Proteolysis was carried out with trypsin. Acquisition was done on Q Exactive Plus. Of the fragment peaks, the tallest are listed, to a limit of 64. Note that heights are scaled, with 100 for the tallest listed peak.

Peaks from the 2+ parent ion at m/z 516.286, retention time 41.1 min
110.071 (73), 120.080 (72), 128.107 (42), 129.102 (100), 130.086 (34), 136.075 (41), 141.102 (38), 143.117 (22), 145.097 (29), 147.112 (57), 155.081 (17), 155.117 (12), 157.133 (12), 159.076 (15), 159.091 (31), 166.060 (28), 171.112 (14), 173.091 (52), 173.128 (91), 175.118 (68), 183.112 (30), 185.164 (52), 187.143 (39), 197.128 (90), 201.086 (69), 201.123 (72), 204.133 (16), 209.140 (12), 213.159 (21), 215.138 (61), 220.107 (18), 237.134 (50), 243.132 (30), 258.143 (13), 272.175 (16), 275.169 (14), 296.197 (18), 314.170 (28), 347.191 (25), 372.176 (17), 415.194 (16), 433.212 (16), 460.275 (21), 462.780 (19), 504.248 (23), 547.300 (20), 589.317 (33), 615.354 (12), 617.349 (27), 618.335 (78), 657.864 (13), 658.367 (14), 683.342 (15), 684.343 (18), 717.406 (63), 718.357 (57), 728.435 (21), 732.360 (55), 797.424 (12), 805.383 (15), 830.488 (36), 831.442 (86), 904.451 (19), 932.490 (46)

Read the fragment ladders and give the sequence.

The precursor's neutral mass is 1030.557 Da, given m/z 516.286 and charge 2+.

The y series is read from the C-terminus and starts from water plus a proton (19.018):
y1 147.112: +128.094 = K
y3 347.191: +200.079 = a gap (could be A + E, in either order)
y4 460.275: +113.084 = L/I
y5 589.317: +129.042 = E
y6 718.357: +129.040 = E
y7 831.442: +113.085 = L/I
y8 932.490: +101.048 = T
What remains between the final y ion and the whole peptide (MH+)? 99.07 = V

Together the steps give VTLEEL<gap 200.079>K, with each open stretch written as its mass. I and L are not distinguished.

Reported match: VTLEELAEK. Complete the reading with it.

The gap of 200.079 is AE, calculated 200.080.
Its calculated mass is 1030.555 Da, and the precursor gives 1030.557.

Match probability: 0.99
What each peak is:
129.102  y1-H2O
130.086  y1-NH3
147.112  y1
173.128  a2
183.112  b2-H2O
201.123  b2
258.143  y2-H2O
296.197  b3-H2O
314.170  int(ELA)
347.191  y3
372.176  int(LEE)
460.275  y4
589.317  y5
718.357  y6
831.442  y7
932.490  y8